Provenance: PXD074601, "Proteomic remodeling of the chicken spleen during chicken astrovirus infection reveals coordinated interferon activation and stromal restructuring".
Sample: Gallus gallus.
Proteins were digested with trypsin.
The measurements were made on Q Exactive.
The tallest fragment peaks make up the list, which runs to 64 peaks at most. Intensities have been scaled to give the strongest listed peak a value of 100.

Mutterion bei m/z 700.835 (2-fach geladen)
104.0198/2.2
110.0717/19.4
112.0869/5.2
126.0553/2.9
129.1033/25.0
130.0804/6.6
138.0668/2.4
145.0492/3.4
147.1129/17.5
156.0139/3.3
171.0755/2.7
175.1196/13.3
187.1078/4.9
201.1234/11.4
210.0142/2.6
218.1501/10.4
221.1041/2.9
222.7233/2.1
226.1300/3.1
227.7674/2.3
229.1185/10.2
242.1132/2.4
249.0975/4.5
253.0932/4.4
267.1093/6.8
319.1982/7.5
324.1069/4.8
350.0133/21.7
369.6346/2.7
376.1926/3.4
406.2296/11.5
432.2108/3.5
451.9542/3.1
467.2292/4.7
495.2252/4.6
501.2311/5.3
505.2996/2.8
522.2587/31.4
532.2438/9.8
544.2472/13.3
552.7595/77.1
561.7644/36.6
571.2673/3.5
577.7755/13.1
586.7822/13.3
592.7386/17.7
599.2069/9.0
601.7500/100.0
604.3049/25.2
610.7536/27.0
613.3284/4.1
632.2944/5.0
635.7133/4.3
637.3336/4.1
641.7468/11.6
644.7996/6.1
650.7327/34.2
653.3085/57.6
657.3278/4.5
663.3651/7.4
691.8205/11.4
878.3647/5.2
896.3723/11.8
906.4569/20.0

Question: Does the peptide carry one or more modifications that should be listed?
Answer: The answer is no.

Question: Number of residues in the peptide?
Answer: The peptide has 13 residues.

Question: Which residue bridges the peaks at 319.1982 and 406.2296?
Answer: The match is serine (S): gap 87.0314, residue mass 87.0320.

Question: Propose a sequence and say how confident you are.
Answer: VEEHDQGTVSTAK, probability 0.99

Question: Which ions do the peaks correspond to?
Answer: 110.0717 imm H, 129.1033 y1-H2O, 147.1129 y1, 201.1234 a2, 218.1501 y2, 229.1185 b2, 319.1982 y3, 406.2296 y4, 495.2252 b4, 505.2996 y5, 522.2587 y10²⁺, 577.7755 y11-H2O²⁺, 586.7822 y11²⁺, 663.3651 y7, 878.3647 b8-H2O, 896.3723 b8, 906.4569 y9